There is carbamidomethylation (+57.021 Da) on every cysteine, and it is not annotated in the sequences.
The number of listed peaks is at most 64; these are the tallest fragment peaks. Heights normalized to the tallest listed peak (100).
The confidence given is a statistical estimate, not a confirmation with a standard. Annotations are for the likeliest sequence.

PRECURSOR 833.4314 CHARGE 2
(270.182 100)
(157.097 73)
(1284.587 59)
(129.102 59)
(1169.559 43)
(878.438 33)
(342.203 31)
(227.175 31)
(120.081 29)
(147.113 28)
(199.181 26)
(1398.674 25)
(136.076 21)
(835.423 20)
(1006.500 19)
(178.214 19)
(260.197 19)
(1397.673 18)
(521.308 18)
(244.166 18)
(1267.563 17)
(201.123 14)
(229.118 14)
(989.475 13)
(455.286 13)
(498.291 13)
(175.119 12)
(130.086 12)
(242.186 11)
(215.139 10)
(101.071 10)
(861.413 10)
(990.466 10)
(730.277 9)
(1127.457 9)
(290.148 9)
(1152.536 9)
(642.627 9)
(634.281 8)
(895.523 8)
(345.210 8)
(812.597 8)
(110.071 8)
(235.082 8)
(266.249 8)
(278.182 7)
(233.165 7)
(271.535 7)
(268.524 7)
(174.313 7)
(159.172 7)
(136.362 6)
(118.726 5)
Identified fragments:
* 1284.587 = y10
* 129.102 = y1-18
* 1169.559 = y9
* 878.438 = y7
* 342.203 = LLD internal
* 120.081 = imm(F)
* 147.113 = y1
* 1398.674 = y11 iso1
* 136.076 = imm(Y)
* 1006.500 = y8
* 260.197 = y2
* 1397.673 = y11
* 521.308 = y4
* 1267.563 = y10-17
* 989.475 = y8-17
* 130.086 = y1-17
* 242.186 = y2-18
* 101.071 = imm(Q)
* 861.413 = y7-17
* 990.466 = y8-17 iso1
* 1152.536 = y9-17
* 634.281 = y10-17^2
Candidates:
  (+42.01)-LLLDYQNNENFIK 99%
Modifications: acetylation on the N-terminus
Molecular formula: C76H116N18O24
Calculated mass: 1664.8410 Da
Bonds covered: 8 of 12
Observed mass: 1664.848 Da
Order not shown by the fragments: L1-L2, N7-E9, N10-F11

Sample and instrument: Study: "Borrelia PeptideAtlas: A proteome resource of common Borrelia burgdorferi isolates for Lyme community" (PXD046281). The biological material was derived from Borreliella burgdorferi. The sample: run type: fraction series; strain: B31-5A4; extract: total proteome, high pH reversed-phase fractionation; fraction: fraction 1.